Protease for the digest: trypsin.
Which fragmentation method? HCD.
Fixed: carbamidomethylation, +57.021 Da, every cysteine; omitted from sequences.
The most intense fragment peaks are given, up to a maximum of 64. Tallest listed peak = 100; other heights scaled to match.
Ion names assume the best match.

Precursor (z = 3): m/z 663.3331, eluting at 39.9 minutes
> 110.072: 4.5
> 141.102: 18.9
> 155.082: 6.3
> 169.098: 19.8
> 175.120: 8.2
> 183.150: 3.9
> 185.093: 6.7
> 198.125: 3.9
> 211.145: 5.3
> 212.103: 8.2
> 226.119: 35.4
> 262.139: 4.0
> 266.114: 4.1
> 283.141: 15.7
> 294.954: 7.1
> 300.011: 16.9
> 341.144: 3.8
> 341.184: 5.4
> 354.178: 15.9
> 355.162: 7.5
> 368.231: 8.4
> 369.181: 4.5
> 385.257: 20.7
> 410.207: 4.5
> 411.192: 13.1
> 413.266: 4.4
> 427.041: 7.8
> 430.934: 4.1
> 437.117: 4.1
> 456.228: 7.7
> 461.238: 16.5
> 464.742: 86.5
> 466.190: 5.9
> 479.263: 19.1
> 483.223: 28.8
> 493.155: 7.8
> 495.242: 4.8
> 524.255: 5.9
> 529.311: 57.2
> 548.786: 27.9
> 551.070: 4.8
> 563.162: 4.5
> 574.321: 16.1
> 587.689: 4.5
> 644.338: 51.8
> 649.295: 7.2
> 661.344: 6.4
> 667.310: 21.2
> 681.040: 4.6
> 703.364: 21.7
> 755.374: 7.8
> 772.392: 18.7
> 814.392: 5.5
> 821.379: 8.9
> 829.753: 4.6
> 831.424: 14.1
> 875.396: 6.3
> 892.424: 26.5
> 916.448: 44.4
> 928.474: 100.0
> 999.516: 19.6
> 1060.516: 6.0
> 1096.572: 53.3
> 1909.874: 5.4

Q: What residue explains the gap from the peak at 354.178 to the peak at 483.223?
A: A residue mass of 129.043, that of glutamate (E), matches the observed gap of 129.045.

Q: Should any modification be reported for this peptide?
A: The answer is no.

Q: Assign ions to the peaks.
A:
mz,ion
262.139,y2 +DK
461.238,y5 +GAA
574.321,y6 +L
703.364,y7 +E
831.424,y8 +Q
928.474,y9 +P
464.742,y9++
999.516,y10 +A
1096.572,y11 +P
548.786,y11++
661.344,y14++ +PGA
212.103,b2 +NP
283.141,b3 +A
354.178,b4 +A
483.223,b5 +E
667.310,b7 +PS
821.379,b9 +PG
892.424,b10 +A
1060.516,b12 +PA
814.392,y8-NH3
456.228,y9-NH3++
266.114,b3-NH3
466.190,b5-NH3
649.295,b7-H2O
875.396,b10-NH3
141.102,internal PA-CO
155.082,internal PG
169.098,internal PA
185.093,internal PS
198.125,internal PQ-CO
226.119,internal PQ
355.162,internal PQE
369.181,internal PAAE
410.207,internal PSPGA
411.192,internal EPSP

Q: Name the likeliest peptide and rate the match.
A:
- NPAAEPSPGAPAPQELGAADK (prob. 0.99)